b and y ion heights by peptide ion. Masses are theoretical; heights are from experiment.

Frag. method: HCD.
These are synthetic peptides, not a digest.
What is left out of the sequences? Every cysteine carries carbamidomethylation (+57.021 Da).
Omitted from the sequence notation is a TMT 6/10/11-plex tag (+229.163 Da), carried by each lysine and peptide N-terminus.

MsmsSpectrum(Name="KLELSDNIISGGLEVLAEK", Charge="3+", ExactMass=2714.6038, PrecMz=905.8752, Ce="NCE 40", data=[(294.218, 0.020, "b1++"), (350.760, 0.020, "b2++"), (376.276, 0.210, "y1"), (415.281, 0.140, "b3++"), (471.823, 0.060, "b4++"), (505.318, 0.170, "y2"), (515.339, 0.040, "b5++"), (572.853, 0.700, "b6++"), (576.355, 0.300, "y3"), (587.428, 0.070, "b1"), (629.874, 1.000, "b7++"), (686.416, 0.290, "b8++"), (689.440, 0.250, "y4"), (700.512, 0.030, "b2"), (742.958, 0.080, "b9++"), (786.474, 0.030, "b10++"), (788.508, 0.120, "y5"), (814.985, 0.010, "b11++"), (829.555, 0.080, "b3"), (843.496, 0.060, "b12++"), (917.551, 0.090, "y6"), (942.639, 0.040, "b4"), (964.559, 0.020, "b14++"), (1029.671, 0.020, "b5"), (1030.635, 0.030, "y7"), (1087.656, 0.030, "y8"), (1144.677, 0.160, "y9"), (1231.710, 0.130, "y10"), (1258.741, 0.200, "b7"), (1344.794, 0.060, "y11"), (1371.825, 0.050, "b8"), (1484.909, 0.020, "b9")])

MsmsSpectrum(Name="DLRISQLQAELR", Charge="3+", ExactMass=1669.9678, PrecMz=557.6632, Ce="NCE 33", data=[(175.119, 0.194, "y1"), (288.203, 0.677, "y2"), (307.695, 0.065, "b3++"), (345.197, 0.355, "b1"), (471.782, 0.065, "b6++"), (488.283, 0.065, "y4"), (528.324, 0.065, "b7++"), (592.353, 0.194, "b8++"), (616.341, 0.097, "y5"), (627.872, 0.194, "b9++"), (663.896, 0.677, "y11++"), (692.393, 1.000, "b10++"), (729.425, 0.065, "y6"), (748.935, 0.097, "b11++")])

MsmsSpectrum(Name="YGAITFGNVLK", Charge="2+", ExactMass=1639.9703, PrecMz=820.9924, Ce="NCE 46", data=[(376.276, 0.420, "y1"), (393.234, 0.370, "b1"), (450.255, 0.750, "b2"), (489.360, 0.230, "y2"), (521.292, 1.000, "b3"), (588.428, 0.060, "y3"), (634.376, 0.370, "b4"), (702.471, 0.030, "y4"), (735.424, 0.230, "b5"), (759.493, 0.070, "y5"), (882.492, 0.050, "b6"), (906.561, 0.030, "y6"), (939.514, 0.080, "b7"), (1007.609, 0.030, "y7"), (1053.557, 0.130, "b8"), (1152.625, 0.010, "b9")])

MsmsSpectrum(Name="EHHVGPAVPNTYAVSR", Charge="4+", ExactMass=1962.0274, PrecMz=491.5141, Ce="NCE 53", data=[(175.119, 0.220, "y1"), (248.639, 0.010, "b2++"), (262.151, 0.100, "y2"), (317.169, 0.390, "b3++"), (359.213, 0.430, "b1"), (361.219, 0.110, "y3"), (366.703, 0.070, "b4++"), (395.214, 0.190, "b5++"), (432.257, 0.220, "y4"), (443.740, 0.060, "b6++"), (479.259, 0.060, "b7++"), (496.272, 1.000, "b2"), (595.320, 0.050, "y5"), (633.331, 0.210, "b3"), (634.341, 0.070, "b10++"), (696.367, 0.020, "y6"), (732.399, 0.040, "b4"), (789.421, 0.040, "b5"), (810.410, 0.010, "y7")])

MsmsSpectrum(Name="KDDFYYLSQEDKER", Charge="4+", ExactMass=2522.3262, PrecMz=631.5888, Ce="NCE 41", data=[(175.119, 0.310, "y1"), (294.218, 0.030, "b1++"), (304.162, 0.030, "y2"), (331.213, 0.270, "y3++"), (351.731, 0.250, "b2++"), (388.727, 0.080, "y4++"), (409.245, 1.000, "b3++"), (453.248, 0.010, "y5++"), (482.779, 0.260, "b4++"), (517.277, 0.020, "y6++"), (560.793, 0.070, "y7++"), (564.310, 0.500, "b5++"), (617.335, 0.060, "y8++"), (645.842, 0.300, "b6++"), (661.419, 0.060, "y3"), (698.867, 0.080, "y9++"), (702.384, 0.060, "b7++"), (745.900, 0.030, "b8++"), (776.446, 0.030, "y4"), (780.399, 0.050, "y10++"), (783.745, 0.050, "b13+++"), (817.482, 0.090, "b3"), (853.933, 0.070, "y11++"), (905.489, 0.030, "y5"), (911.446, 0.030, "y12++"), (931.964, 0.010, "b11++"), (968.960, 0.020, "y13++"), (1033.548, 0.030, "y6"), (1120.580, 0.110, "y7"), (1127.614, 0.060, "b5"), (1233.664, 0.060, "y8"), (1290.677, 0.020, "b6"), (1396.727, 0.050, "y9"), (1559.790, 0.010, "y10")])

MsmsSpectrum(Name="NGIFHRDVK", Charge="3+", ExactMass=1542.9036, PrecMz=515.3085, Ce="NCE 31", data=[(344.213, 0.210, "b1"), (373.740, 0.240, "y4++"), (376.276, 0.640, "y1"), (399.727, 0.160, "b5++"), (401.235, 0.110, "b2"), (442.269, 0.250, "y5++"), (475.344, 0.530, "y2"), (477.777, 0.670, "b6++"), (514.319, 0.340, "b3"), (535.291, 1.000, "b7++"), (572.345, 0.110, "y7++"), (584.825, 0.180, "b8++"), (590.371, 0.880, "y3"), (600.856, 0.430, "y8++"), (661.387, 0.430, "b4"), (798.446, 0.110, "b5")])

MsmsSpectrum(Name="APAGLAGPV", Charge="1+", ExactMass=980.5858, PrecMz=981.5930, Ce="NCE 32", data=[(215.139, 0.190, "y2"), (272.160, 0.110, "y3"), (301.207, 1.000, "b1"), (343.198, 0.060, "y4"), (398.260, 0.100, "b2"), (456.282, 0.020, "y5"), (469.297, 0.300, "b3"), (513.303, 0.040, "y6"), (526.319, 0.570, "b4"), (584.340, 0.020, "y7"), (639.403, 0.970, "b5"), (681.393, 0.690, "y8"), (710.440, 0.910, "b6"), (767.461, 0.630, "b7"), (864.514, 0.010, "b8")])